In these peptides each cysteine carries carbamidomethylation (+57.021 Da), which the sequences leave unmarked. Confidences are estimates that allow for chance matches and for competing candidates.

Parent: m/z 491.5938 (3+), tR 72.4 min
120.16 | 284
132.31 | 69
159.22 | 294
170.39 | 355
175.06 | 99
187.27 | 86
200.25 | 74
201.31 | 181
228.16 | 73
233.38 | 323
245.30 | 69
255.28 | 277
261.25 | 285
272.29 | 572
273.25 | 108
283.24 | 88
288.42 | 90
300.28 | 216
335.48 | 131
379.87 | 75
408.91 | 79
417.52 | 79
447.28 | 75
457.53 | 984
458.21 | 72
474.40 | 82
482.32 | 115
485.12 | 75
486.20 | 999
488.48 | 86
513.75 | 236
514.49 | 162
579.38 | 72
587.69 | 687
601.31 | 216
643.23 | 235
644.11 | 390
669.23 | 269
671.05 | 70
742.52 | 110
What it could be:
1) WLFLPFHDELR 99%
Modified residues: none
Monoisotopic mass: 1471.7612 Da
Error: -1.1 ppm
Cleavages seen: 9 of 10
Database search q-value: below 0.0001
Protein match: Nucleoredoxin-like protein 1 (Nxnl1, Q8VC33)
Position in protein: 98-108
Observed mass: 1471.760 Da
Residues whose order the peaks leave open: H7-D8
Assigned peaks:
120.16  immonium F
159.22  immonium W
175.06  y1
272.29  a2
288.42  y2
300.28  b2
335.48  y5(2+)
408.91  y6(2+)
417.52  y3
447.28  b3
457.53  y7(2+)
513.75  y8(2+)
587.69  y9(2+)
644.11  y10(2+)
669.23  y5

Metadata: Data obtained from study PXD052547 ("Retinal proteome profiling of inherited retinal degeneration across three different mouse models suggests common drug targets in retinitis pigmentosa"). Origin (species): Mus musculus. Sample conditions: material: retina; genotype: RhoP23H/WT heterozygous; health: retinitis pigmentosa model (autosomal dominant). The digest was prepared with trypsin. The mass spectrometer used was Orbitrap Fusion Lumos, with HCD as the fragmentation method. Fragments were measured at unit resolution, so match them within 0.5 m/z.